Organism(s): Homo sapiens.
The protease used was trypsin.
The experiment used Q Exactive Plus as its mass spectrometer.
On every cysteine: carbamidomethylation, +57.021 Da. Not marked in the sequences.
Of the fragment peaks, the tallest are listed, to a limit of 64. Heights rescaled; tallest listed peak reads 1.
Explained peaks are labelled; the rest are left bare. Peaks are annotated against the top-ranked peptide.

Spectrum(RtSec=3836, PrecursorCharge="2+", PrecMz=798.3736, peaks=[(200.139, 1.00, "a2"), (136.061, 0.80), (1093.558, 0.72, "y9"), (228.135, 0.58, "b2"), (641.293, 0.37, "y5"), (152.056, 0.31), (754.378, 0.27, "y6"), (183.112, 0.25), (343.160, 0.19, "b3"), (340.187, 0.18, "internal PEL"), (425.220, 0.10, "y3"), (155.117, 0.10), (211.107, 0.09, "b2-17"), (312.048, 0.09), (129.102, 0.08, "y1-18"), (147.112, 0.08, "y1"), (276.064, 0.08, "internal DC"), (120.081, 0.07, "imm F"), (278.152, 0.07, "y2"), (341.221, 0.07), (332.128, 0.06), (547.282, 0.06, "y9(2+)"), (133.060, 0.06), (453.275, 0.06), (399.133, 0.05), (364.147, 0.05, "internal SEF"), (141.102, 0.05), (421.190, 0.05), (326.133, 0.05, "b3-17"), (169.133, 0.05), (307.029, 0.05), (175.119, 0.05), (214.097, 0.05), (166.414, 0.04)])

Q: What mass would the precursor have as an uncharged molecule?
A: That works out to 1594.733 Da: (m/z − 1.00728) × 2.

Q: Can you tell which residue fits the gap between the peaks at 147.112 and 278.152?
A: For a gap of 131.040, the match is methionine (M), with residue mass 131.040.

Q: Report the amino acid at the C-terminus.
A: K (lysine).

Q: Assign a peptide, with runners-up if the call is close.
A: NLDCPELISEFMK [almost certain, 99%]